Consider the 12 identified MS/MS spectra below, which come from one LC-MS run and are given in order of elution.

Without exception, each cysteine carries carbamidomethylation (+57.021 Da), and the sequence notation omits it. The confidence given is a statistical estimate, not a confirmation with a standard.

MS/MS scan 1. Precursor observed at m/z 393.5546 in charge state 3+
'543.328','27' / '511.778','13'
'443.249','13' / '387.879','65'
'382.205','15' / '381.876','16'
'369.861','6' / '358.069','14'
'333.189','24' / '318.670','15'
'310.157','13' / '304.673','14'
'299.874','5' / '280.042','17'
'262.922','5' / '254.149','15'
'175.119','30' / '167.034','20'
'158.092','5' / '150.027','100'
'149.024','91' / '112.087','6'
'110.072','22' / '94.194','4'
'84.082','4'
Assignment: HRGREPISAR, probability 99%
What each peak is: 387.879 is parent-NH3^3, 175.119 is y1, 543.328 is y5, 333.189 is y3, 110.072 is imm. H, 254.149 is b4^2, 318.670 is b5^2, 443.249 is y8^2, 310.157 is b5-NH3^2, 112.087 is imm. R-NH3, 158.092 is y1-NH3

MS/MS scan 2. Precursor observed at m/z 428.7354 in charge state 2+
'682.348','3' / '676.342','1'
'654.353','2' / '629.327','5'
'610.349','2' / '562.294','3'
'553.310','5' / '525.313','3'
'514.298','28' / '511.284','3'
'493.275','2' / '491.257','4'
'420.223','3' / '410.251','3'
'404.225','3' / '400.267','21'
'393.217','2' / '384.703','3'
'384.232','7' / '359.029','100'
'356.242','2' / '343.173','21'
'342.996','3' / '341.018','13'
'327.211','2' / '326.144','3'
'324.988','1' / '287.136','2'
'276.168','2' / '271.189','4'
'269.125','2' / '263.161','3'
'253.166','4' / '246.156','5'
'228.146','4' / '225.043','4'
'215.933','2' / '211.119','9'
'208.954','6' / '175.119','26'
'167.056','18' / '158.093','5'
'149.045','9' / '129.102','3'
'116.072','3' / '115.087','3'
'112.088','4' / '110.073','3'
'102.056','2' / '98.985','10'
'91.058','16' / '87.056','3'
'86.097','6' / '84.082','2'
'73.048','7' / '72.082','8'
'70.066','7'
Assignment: ARDPIER, probability 99%
What each peak is: 514.298 is y4, 175.119 is y1, 343.173 is b3, 211.119 is b2-NH3, 70.066 is imm. P, 86.097 is imm. L/I, 553.310 is b5, 158.093 is y1-NH3, 629.327 is y5, 112.088 is imm. R-NH3, 228.146 is b2, 525.313 is a5, 326.144 is b3-NH3, 420.223 is parent-NH3^2, 682.348 is b6, 384.703 is y6-NH3^2, 654.353 is a6, 287.136 is y2-NH3, 393.217 is y6^2, 102.056 is imm. E

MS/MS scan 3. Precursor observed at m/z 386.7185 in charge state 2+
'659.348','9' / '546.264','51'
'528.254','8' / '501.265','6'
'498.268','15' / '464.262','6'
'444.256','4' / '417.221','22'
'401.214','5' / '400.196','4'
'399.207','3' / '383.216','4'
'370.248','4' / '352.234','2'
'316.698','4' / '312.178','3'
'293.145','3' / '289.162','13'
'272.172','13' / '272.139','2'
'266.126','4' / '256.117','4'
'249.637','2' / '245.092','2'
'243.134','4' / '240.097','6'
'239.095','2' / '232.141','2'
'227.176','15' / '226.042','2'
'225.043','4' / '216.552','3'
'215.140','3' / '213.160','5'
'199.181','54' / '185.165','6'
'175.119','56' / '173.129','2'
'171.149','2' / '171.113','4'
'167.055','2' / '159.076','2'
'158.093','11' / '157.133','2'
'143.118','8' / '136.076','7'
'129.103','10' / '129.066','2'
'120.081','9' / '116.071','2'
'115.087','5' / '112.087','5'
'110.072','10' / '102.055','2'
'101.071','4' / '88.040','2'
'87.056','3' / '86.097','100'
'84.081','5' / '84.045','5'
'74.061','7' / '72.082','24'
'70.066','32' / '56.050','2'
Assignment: LLEQGGR, probability 99%
What each peak is: 86.097 is imm. L/I, 175.119 is y1, 199.181 is a2, 546.264 is y5, 417.221 is y4, 227.176 is b2, 289.162 is y3, 158.093 is y1-NH3, 659.348 is y6, 528.254 is y5-H2O, 112.087 is imm. R-NH3, 84.045 is imm. E-H2O, 243.134 is internal LE, 101.071 is imm. Q, 400.196 is y4-NH3, 215.140 is internal LE-CO, 399.207 is y4-H2O, 102.055 is imm. E, 232.141 is y2, 272.139 is y3-NH3

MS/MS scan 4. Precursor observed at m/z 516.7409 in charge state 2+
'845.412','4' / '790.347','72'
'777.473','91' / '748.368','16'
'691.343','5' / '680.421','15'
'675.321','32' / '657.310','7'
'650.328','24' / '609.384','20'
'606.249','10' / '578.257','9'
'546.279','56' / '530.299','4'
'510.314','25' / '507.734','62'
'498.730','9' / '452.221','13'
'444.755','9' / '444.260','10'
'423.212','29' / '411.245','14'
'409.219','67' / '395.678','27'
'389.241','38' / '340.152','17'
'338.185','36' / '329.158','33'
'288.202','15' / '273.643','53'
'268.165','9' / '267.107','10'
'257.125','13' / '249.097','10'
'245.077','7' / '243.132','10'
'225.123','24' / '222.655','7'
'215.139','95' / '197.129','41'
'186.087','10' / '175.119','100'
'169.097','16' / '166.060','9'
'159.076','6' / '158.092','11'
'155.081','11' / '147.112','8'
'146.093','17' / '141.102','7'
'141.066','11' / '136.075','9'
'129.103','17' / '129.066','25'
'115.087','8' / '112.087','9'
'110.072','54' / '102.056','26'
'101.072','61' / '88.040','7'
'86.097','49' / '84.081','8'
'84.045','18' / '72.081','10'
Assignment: ELDEHAYR, probability 99%
What each peak is: 175.119 is y1, 215.139 is a2, 790.347 is y6, 409.219 is y3, 507.734 is parent-H2O^2, 546.279 is y4, 110.072 is imm. H, 273.643 is y4^2, 86.097 is imm. L/I, 338.185 is y2, 329.158 is y5-H2O^2, 675.321 is y5, 395.678 is y6^2, 102.056 is a1, 225.123 is b2-H2O, 84.045 is imm. E-H2O, 340.152 is b3-H2O, 452.221 is y7^2, 158.092 is y1-NH3, 267.107 is internal EH, 606.249 is b5-H2O, 249.097 is internal EH-H2O, 243.132 is b2, 112.087 is imm. R-NH3, 136.075 is imm. Y, 245.077 is internal DE, 657.310 is y5-H2O, 88.040 is imm. D

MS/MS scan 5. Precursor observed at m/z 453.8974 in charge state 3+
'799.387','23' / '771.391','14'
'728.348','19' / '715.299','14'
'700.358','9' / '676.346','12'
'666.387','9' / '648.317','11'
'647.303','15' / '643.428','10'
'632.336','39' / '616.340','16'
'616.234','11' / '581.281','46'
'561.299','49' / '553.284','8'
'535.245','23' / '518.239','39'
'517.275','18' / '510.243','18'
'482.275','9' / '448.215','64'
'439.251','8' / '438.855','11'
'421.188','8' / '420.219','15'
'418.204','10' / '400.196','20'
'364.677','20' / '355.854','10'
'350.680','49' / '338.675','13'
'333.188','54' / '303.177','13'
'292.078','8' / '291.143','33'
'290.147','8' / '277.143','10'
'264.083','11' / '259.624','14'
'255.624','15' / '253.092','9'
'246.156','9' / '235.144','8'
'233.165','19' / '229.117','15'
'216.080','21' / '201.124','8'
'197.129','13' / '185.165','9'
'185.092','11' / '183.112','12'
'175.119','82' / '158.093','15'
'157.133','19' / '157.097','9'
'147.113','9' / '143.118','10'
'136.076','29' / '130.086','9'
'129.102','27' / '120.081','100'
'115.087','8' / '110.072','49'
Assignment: HRSEAFALDSAR, probability 99%
What each peak is: 120.081 is imm. F, 175.119 is y1, 448.215 is y4, 333.188 is y3, 561.299 is y5, 110.072 is imm. H, 581.281 is b5, 632.336 is y6, 291.143 is b5^2, 799.387 is b7, 364.677 is b6^2, 400.196 is b7^2, 728.348 is b6, 510.243 is b4, 158.093 is y1-NH3, 229.117 is internal LD, 255.624 is b4^2, 771.391 is a7, 277.143 is b2-NH3, 246.156 is y2, 201.124 is internal LD-CO, 553.284 is a5, 290.147 is internal AFA
Likely interfering peptide: CMVVDGAR (2+), giving 292.078 is b2, 303.177 is y3, 418.204 is y4, 517.275 is y5, 616.340 is y6

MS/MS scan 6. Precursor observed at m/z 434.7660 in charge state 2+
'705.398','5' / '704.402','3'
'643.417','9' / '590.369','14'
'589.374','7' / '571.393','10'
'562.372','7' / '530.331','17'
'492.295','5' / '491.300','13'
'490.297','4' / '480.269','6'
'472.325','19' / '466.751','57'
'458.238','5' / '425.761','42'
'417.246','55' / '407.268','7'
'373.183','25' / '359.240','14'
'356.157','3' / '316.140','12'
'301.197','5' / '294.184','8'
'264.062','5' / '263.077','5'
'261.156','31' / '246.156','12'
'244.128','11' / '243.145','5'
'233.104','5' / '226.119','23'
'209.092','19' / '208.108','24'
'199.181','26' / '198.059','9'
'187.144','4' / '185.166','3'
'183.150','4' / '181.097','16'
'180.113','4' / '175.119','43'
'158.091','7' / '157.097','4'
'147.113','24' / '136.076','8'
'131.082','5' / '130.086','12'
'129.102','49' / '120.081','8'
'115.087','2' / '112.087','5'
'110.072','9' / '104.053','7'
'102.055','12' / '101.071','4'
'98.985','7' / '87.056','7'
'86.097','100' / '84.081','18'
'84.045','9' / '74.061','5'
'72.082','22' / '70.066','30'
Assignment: QPLIGVNK, probability 99%
What each peak is: 86.097 is imm. L/I, 417.246 is y4, 129.102 is y1-H2O, 425.761 is parent-H2O^2, 261.156 is y2, 70.066 is imm. P, 147.113 is y1, 208.108 is b2-H2O, 226.119 is b2, 72.082 is imm. V, 209.092 is b2-NH3, 84.081 is imm. K-NH3, 530.331 is y5, 590.369 is b6-H2O, 491.300 is b5-H2O, 130.086 is y1-NH3, 244.128 is y2-NH3, 643.417 is y6, 84.045 is imm. Q-NH3, 87.056 is imm. N, 705.398 is b7-NH3, 243.145 is y2-H2O, 101.071 is a1, 157.097 is internal GV

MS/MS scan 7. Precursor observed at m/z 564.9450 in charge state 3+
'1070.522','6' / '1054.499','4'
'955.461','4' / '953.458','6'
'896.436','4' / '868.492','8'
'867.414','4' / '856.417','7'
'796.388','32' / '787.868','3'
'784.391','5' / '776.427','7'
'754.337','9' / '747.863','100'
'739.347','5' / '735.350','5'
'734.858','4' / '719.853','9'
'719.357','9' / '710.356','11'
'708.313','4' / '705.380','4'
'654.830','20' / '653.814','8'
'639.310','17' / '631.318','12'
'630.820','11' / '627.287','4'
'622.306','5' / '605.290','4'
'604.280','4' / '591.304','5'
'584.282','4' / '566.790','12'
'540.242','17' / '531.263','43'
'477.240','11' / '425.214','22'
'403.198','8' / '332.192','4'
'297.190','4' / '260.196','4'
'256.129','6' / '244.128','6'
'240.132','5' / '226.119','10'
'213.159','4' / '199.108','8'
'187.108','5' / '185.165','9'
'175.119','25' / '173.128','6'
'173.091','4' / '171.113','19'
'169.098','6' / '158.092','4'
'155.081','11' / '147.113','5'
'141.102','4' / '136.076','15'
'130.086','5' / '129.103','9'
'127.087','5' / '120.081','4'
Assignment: TPGEVRGELDVDSYR, probability 99%
What each peak is: 747.863 is y13^2, 531.263 is y14^3, 796.388 is y14^2, 175.119 is y1, 425.214 is y3, 654.830 is y11^2, 171.113 is a2, 639.310 is y5, 540.242 is y4, 136.076 is imm. Y, 155.081 is internal PG, 754.337 is y6, 719.357 is y12^2, 719.853 is y12^2 M+1, 199.108 is b2, 256.129 is b3, 739.347 is y13-NH3^2, 127.087 is internal PG-CO, 158.092 is y1-NH3, 867.414 is y7, 787.868 is y14-NH3^2

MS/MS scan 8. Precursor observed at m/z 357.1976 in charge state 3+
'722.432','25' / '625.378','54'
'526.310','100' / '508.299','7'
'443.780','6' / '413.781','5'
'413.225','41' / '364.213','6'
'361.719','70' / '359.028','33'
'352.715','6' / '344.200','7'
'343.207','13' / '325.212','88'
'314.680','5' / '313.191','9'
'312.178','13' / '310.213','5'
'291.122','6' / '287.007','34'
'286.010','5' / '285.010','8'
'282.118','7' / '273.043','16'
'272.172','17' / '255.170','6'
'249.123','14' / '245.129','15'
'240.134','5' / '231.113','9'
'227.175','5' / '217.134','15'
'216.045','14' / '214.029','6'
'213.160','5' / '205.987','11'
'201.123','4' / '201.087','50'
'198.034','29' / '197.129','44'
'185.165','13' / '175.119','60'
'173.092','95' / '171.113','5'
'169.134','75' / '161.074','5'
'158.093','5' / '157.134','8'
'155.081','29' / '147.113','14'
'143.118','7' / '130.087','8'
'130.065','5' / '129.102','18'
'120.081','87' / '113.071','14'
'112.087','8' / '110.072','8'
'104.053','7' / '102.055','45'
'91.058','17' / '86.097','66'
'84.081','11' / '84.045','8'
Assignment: AEFPVLTHR, probability 99%
What each peak is: 526.310 is y4, 173.092 is a2, 120.081 is imm. F, 169.134 is internal PV-CO, 361.719 is y6^2, 86.097 is imm. L/I, 175.119 is y1, 625.378 is y5, 201.087 is b2, 102.055 is imm. E, 197.129 is internal PV, 413.225 is y3, 722.432 is y6, 217.134 is internal FP-CO, 245.129 is internal FP, 185.165 is internal VL-CO, 312.178 is y2, 313.191 is y5^2, 84.045 is imm. E-H2O, 112.087 is imm. R-NH3, 110.072 is imm. H, 508.299 is y4-H2O, 344.200 is internal FPV, 352.715 is y6-H2O^2, 158.093 is y1-NH3, 310.213 is internal PVL, 213.160 is internal VL

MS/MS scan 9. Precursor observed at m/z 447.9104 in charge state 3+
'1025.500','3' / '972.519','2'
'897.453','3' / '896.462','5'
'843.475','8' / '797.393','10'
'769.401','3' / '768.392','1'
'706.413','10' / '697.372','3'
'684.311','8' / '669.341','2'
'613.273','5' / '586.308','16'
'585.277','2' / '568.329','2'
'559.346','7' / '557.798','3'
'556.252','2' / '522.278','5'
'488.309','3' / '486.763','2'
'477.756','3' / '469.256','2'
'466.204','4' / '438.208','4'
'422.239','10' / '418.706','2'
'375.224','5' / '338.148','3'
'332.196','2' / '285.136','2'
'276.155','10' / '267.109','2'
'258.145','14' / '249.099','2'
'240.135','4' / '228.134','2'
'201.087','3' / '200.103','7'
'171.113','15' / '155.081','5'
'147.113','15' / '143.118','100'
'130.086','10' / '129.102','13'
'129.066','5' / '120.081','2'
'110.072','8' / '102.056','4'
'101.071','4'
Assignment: GLGAAEHFALVEK, probability 99%
What each peak is: 143.118 is a2, 586.308 is y11^2, 171.113 is b2, 147.113 is y1, 258.145 is y2-H2O, 129.102 is y1-H2O, 130.086 is y1-NH3, 422.239 is y7^2, 706.413 is y6, 276.155 is y2, 110.072 is imm. H, 843.475 is y7, 200.103 is internal GAA, 559.346 is y5, 129.066 is internal GA, 522.278 is y9^2, 375.224 is y3, 102.056 is imm. E, 101.071 is internal GA-CO, 477.756 is y8-H2O^2, 488.309 is y4, 557.798 is y10^2, 201.087 is internal AE, 338.148 is internal AEH, 228.134 is b3, 972.519 is y8, 285.136 is internal HF, 469.256 is internal HFAL, 267.109 is internal EH, 249.099 is internal EH-H2O, 332.196 is internal FAL, 418.706 is b9-H2O^2, 486.763 is y8^2, 120.081 is imm. F

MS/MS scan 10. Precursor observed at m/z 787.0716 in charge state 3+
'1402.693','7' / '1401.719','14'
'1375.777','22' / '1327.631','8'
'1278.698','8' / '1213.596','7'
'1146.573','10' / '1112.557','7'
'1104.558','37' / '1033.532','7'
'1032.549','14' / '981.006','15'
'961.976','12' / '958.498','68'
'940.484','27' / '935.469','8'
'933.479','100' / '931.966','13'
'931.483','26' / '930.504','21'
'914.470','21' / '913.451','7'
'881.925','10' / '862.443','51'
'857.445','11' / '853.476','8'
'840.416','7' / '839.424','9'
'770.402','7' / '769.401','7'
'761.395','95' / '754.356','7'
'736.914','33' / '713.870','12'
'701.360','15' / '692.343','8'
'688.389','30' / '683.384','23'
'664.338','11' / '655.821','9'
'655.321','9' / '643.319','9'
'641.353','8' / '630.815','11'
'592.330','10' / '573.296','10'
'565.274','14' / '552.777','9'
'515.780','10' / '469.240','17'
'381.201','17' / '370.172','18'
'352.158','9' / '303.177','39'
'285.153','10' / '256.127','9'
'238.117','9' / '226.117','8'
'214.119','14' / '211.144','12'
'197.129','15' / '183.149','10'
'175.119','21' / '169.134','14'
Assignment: LRGIGADSSTPGTNVATPVFDGAR, probability 99%
What each peak is: 933.479 is y9, 761.395 is y7, 958.498 is b10, 862.443 is y8, 303.177 is y3, 940.484 is b10-H2O, 683.384 is b7, 930.504 is a10, 175.119 is y1, 370.172 is internal PGTN, 381.201 is y7^2, 469.240 is internal PGTNV, 197.129 is internal PV, 701.360 is y14^2, 1032.549 is y10, 169.134 is internal PV-CO, 565.274 is y5, 1401.719 is y14, 214.119 is internal NV, 713.870 is b15^2, 664.338 is y6, 857.445 is b9, 285.153 is internal NVA, 655.821 is b14-NH3^2, 256.127 is internal TPG, 238.117 is internal TPG-H2O, 655.321 is b14-H2O^2, 840.416 is b9-NH3, 1112.557 is b12

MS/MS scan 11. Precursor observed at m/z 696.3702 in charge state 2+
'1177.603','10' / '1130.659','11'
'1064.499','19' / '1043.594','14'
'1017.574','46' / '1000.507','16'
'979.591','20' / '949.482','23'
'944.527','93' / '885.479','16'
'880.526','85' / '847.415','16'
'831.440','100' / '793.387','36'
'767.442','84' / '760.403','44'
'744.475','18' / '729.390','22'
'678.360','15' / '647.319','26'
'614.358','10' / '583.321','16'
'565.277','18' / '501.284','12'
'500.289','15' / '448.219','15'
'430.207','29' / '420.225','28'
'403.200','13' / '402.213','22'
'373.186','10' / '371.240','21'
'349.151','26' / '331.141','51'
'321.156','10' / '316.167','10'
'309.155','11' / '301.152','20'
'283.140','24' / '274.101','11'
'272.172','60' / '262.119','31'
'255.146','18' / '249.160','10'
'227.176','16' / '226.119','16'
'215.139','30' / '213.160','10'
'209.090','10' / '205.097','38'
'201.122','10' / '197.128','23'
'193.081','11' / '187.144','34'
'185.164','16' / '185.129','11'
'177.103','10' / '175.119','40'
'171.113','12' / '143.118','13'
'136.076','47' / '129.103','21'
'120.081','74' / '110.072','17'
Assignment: FGGSVIALM(ox)EVPR, probability 99%
What each peak is: 831.440 is y7, 944.527 is y8, 880.526 is y8-CH4SO, 767.442 is y7-CH4SO, 120.081 is imm. F, 272.172 is y2, 331.141 is b4-H2O, 760.403 is y6, 175.119 is y1, 205.097 is b2, 262.119 is b3, 430.207 is b5-H2O, 420.225 is a5, 349.151 is b4, 647.319 is y5, 197.128 is internal VP, 371.240 is y3, 979.591 is y9-CH4SO, 301.152 is internal GGSV, 255.146 is y2-NH3, 583.321 is y5-CH4SO, 185.164 is internal VI-CO, 448.219 is b5, 1043.594 is y9, 185.129 is internal IA, 213.160 is internal VI, 177.103 is a2, 321.156 is a4

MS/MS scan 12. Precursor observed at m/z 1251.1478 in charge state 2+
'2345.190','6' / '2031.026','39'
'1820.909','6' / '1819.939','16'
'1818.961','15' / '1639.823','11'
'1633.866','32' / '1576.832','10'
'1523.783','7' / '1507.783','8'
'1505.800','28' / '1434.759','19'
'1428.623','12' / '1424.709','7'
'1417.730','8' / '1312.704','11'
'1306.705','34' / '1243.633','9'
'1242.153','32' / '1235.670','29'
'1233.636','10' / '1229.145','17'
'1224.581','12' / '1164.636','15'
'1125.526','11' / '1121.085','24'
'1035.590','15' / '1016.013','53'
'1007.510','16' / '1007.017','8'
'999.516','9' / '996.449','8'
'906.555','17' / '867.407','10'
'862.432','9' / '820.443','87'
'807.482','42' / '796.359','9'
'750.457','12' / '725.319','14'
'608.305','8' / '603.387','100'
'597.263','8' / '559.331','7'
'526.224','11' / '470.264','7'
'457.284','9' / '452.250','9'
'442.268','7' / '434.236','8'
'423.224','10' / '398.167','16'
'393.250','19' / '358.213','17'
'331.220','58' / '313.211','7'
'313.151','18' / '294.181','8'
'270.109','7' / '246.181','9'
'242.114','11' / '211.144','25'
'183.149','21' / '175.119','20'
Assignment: LFGSVTAADVVEAVTAAGGPELDRR, probability 90%
What each peak is: 820.443 is y16^2, 331.220 is y2, 1242.153 is parent-H2O^2, 1121.085 is y23^2, 175.119 is y1, 1312.704 is y13, 999.516 is y20^2, 862.432 is b9, 1424.709 is y14-NH3, 313.211 is y2-H2O, 559.331 is y4, 1523.783 is y15-NH3
Likely interfering peptide: ASTPLPDGQGAAQAAEEVGFPLFVK (2+), giving 246.181 is y2, 393.250 is y3, 470.264 is b5, 603.387 is y5, 750.457 is y6, 807.482 is y7, 1035.590 is y9, 1164.636 is y10, 1235.670 is y11, 1306.705 is y12, 1434.759 is y13, 1505.800 is y14, 1576.832 is y15, 1633.866 is y16, 2031.026 is y20

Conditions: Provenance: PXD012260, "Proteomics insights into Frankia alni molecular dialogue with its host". The specimen is from Frankia alni ACN14a. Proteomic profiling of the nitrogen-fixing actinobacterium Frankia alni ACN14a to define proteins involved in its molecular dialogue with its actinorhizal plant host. Recorded for this sample: strain: ACN14a. The proteins underwent trypsin digestion. Spectrometer: Q Exactive.